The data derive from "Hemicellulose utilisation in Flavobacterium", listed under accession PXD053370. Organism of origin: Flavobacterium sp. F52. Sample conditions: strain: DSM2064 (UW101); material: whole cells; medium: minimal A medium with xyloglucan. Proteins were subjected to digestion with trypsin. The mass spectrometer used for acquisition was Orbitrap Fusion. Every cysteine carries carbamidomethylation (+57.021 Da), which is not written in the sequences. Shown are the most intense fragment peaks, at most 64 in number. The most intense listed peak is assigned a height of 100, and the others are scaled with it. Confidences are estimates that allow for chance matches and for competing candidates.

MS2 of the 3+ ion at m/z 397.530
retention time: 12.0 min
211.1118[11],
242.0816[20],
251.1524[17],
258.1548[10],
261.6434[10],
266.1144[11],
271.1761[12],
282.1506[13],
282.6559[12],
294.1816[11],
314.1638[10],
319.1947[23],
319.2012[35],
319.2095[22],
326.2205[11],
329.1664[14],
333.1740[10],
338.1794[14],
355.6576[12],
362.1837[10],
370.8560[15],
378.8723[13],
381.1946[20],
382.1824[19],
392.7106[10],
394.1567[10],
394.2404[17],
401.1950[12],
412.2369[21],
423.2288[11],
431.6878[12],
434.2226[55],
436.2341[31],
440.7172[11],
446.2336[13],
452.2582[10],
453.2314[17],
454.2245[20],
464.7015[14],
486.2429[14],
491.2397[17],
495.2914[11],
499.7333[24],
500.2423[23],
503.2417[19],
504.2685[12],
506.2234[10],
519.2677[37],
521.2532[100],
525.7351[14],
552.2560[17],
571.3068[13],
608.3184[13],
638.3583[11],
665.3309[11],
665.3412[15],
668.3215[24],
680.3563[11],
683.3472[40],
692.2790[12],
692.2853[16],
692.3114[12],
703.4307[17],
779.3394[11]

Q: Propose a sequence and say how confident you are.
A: IHSGQFSDTAK
Assignment confidence: 99%

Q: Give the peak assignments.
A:
521.2532: y(5)
434.2226: y(4)
668.3215: y(6)
319.1947: y(3)
503.2417: y(5)-H2O
251.1524: b(2)
338.1794: b(3)

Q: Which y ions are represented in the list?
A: y3, y4, y5 and y6.